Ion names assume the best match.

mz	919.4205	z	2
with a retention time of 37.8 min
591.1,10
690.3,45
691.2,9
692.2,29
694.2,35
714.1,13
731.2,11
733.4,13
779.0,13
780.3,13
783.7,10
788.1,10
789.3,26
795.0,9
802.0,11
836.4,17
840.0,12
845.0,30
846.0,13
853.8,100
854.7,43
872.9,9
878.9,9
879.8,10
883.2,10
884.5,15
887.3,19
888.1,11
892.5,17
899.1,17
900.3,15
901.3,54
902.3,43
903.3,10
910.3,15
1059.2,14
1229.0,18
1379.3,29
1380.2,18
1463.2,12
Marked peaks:
591.1 y5
692.2 y6
779.0 y7
733.4 y13^2
731.2 b7
802.0 b8
1059.2 b10
789.3 b15^2
853.8 b16^2
714.1 b7-NH3
910.3 p-H2O^2
Putative peptide: DSAVQETAQESTSKDEL
Estimated confidence: almost certain, 99%
Modified residues: none | Elemental formula: C73H120N20O35 | Error: +2.1 ppm | Intensity explained: 31% | Cleavages seen: 8 of 16 | Neutral mass: 1836.826 Da | Residues whose order the peaks leave open: D1-V4, Q5-T7, Q9-E10, S13-D15

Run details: For digestion, trypsin was used. Ion dissociation was performed by CID. Low-resolution MS/MS; allow 0.5 m/z on fragment masses.